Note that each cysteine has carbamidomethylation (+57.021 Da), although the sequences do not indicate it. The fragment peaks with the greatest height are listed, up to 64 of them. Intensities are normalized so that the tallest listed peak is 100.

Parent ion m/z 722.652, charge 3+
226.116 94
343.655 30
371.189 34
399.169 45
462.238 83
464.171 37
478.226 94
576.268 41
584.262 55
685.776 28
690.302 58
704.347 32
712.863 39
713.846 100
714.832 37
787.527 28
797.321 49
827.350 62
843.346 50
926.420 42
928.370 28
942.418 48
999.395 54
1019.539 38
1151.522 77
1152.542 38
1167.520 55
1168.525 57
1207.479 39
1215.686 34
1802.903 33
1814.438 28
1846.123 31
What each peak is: 478.226 y4 | 843.346 y7 | 942.418 y8 | 1167.520 y10 | 584.262 y10++ | 797.321 b7 | 399.169 b7++ | 928.370 b8 | 999.395 b9 | 1207.479 b11-NH3 | 690.302 internal PQVSYD | 1168.525 y10 13C
Peptide: HNGM[Oxidation]VNQMAPQVSYDPSM[Oxidation]K - fairly confident
Mods: oxidation on M4 and oxidation on M18 | Molecular formula: C89H140N26O31S3 | Monoisotopic mass: 2164.9340 Da | Intensity explained: 40% | Bond coverage: 6 of 18 | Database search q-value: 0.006 | Source protein: Sucrase-isomaltase, intestinal (Mgam, A0A571BF69) | Observed mass: 2164.934 Da

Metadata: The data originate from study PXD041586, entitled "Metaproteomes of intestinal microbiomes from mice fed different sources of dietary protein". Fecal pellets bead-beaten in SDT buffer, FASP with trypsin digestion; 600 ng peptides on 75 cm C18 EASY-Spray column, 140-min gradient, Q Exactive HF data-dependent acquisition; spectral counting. Sample conditions: strain: C57BL/6J; material: feces; treatment: 20% casein protein diet. Digestion enzyme: trypsin. The measurements used Q Exactive HF as the mass spectrometer and HCD for fragmentation.